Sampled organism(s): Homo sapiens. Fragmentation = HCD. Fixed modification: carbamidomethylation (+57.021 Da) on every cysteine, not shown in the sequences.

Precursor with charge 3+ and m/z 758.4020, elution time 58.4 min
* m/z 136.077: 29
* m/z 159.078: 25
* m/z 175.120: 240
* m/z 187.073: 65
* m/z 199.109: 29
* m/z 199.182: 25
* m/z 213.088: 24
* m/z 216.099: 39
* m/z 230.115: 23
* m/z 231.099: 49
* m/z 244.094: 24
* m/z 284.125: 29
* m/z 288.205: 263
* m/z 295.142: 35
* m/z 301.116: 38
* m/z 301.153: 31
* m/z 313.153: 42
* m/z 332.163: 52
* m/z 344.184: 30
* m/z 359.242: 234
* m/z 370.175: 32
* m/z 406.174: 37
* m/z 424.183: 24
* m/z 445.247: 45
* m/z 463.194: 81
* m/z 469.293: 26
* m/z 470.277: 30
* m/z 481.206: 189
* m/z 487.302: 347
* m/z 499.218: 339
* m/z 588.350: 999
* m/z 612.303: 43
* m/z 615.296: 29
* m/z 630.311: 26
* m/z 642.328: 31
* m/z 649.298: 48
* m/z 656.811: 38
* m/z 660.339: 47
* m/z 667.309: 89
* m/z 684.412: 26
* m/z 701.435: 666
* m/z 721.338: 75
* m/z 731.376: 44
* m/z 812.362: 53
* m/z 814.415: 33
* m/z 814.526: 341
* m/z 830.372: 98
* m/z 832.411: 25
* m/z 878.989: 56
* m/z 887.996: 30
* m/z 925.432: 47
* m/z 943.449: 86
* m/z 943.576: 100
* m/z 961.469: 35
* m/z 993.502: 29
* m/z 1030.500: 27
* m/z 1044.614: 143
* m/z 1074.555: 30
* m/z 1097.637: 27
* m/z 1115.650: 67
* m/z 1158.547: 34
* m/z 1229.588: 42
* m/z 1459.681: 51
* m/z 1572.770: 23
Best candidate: GEGGPTPAYLSQATELITQALR
Estimated confidence: secure, 99%
Modified residues: none; Elemental formula: C99H161N27O34; Theoretical neutral mass: 2272.1699 Da; Bond coverage: 16 of 21; Protein: Sorting nexin-15 (SNX15, Q9NRS6); Protein's organism: Homo sapiens; Order not shown by the fragments: G1-E2, P5-T6, P7-A8, L10-S11, T14-E15
Matched peaks: 136.077 is immonium Y | 159.078 is a2 | 175.120 is y1 | 187.073 is b2 | 199.109 is PT internal | 213.088 is TE-H2O internal | 216.099 is a3 | 230.115 is TQ internal | 231.099 is TE internal | 244.094 is b3 | 288.205 is y2 | 301.116 is b4 | 301.153 is QAT internal | 313.153 is GGPT internal | 332.163 is PAY internal | 344.184 is TEL internal | 359.242 is y3 | 445.247 is PAYL internal | 469.293 is y4-H2O | 470.277 is y4-NH3 | 481.206 is b6-H2O | 487.302 is y4 | 499.218 is b6 | 588.350 is y5 | 649.298 is b8-H2O | 660.339 is PAYLSQ internal | 667.309 is b8 | 684.412 is y6-NH3 | 701.435 is y6 | 812.362 is b9-H2O | 814.526 is y7 | 830.372 is b9 | 878.989 is y16-H2O^2+ | 887.996 is y16^2+ | 1030.500 is b11 | 1044.614 is y9 | 1097.637 is y10-H2O | 1115.650 is y10 | 1158.547 is b12 | 1229.588 is b13 | 1459.681 is b15 | 1572.770 is b16